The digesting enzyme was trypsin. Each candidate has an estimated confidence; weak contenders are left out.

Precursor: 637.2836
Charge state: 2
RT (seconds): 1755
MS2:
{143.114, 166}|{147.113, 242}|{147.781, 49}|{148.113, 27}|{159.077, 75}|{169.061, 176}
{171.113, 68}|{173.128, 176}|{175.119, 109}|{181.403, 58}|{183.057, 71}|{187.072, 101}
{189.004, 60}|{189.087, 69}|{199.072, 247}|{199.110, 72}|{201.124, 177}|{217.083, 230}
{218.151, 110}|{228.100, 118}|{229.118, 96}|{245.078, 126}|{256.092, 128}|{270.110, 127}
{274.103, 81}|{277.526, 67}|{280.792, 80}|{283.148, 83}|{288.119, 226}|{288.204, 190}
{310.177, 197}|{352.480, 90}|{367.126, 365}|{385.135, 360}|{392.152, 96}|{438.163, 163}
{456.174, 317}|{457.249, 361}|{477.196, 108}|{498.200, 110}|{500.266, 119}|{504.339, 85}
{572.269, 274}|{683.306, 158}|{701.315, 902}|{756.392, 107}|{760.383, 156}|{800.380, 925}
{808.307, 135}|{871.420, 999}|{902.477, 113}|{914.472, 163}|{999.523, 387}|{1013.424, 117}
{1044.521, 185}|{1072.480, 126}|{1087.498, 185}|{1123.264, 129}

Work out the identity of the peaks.
y1 +K (147.113) | y2 +Y (310.177) | y3 +F (457.249) | y4 +D (572.269) | y5 +E (701.315) | y6 +V (800.380) | y7 +A (871.420) | y9 +SE (1087.498) | b2 +EG (187.072) | b3 +S (274.103) | y5-H2O (683.306) | b2-H2O (169.061) | b3-H2O (256.092) | b4-H2O (385.135) | b5-H2O (456.174) | a2 (159.077) | internal AV (171.113) | internal SE-CO (189.087) | internal SE-H2O (199.072) | internal VE-CO (201.124) | internal SE (217.083) | internal VE (229.118) | internal ED (245.078) | internal SEA-H2O (270.110) | internal SEA (288.119)

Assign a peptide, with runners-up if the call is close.
EGSEAVEDFYK [99%]

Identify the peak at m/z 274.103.
m/z 274.103 is due to b3, that is, the first 3 residues (EGS), charge 1+.

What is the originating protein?
Calmodulin-binding transcription activator 5 (CAMTA5, O23463), residues 855 to 865 (not unique: other genes encoding it, 2).